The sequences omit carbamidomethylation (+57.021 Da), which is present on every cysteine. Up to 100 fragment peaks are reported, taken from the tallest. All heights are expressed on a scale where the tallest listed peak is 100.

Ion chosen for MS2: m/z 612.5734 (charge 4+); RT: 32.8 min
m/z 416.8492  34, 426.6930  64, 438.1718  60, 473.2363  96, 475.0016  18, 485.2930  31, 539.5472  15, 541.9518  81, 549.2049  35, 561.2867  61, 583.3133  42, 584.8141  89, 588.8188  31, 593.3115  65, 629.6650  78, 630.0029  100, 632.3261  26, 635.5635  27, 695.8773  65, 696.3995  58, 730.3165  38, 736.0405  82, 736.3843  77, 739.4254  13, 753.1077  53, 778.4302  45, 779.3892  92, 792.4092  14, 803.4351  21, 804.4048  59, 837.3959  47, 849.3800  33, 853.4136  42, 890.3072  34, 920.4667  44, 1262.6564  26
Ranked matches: {"IQNAHDLQHKPSIKFEEEGVK": 0.90}
PTMs: none; Molecular formula: C108H171N31O34; Calculated monoisotopic mass: 2446.2605 Da; Precursor error: +1.6 ppm; Intensity explained: 38%; Cleavages seen: 8 of 20; Protein: Cytochrome C oxidase Cbb3 (Fjoh_2540, A5FGU4); Location: 56-76; Species: Flavobacterium johnsoniae; Neutral mass: 2446.264 Da
Fragment ions: 438.17 int. NAHD, 561.29 y5, 583.31 y10++, 593.31 b10++, 629.67 b16+++, 630.00 b16+++ iso1, 695.88 y12++, 736.04 y19+++, 792.41 b7, 837.40 y7, 920.47 b8, 1262.66 y11

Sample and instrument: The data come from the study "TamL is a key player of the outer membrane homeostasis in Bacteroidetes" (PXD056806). Sample origin: Flavobacterium johnsoniae. Protease used: trypsin. What were the spectra measured on? timsTOF Pro.